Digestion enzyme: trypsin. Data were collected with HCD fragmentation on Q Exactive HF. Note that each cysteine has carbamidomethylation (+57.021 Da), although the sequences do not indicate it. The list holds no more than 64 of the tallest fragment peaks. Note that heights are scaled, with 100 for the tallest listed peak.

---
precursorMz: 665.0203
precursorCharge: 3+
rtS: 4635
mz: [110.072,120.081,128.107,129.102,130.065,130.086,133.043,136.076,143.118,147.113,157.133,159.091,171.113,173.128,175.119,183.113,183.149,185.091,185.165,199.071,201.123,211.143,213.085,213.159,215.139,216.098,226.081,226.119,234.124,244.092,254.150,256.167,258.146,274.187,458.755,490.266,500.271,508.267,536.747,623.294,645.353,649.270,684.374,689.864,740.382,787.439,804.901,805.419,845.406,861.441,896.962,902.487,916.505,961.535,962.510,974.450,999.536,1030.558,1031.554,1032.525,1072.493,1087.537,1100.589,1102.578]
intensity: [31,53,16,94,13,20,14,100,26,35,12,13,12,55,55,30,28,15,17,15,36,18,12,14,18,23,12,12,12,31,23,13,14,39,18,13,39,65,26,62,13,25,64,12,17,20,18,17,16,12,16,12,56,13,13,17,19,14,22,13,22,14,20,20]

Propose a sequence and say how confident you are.
VTALETYLADPCKDKLR
ID confidence: very high, 99%
Next best: none in contention

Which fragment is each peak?
- Imm-C(cam), 133.043
- Imm-Y, 136.076
- a_2, 173.128
- y_1, 175.119
- b_2-H2O, 183.113
- b_2, 201.123
- b_3-H2O, 254.150
- y_7 2+, 458.755
- y_11 2+, 689.864
- y_12 2+, 740.382
- y_13 2+, 804.901
- y_14 2+, 861.441
- y_15 2+, 896.962
- y_7, 916.505
- b_9, 962.510
- y_9, 1102.578

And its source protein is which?
Apolipophorin (GEV33_014302, A0A8J6LD42), residues 502 to 518.

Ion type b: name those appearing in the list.
b2 and b9.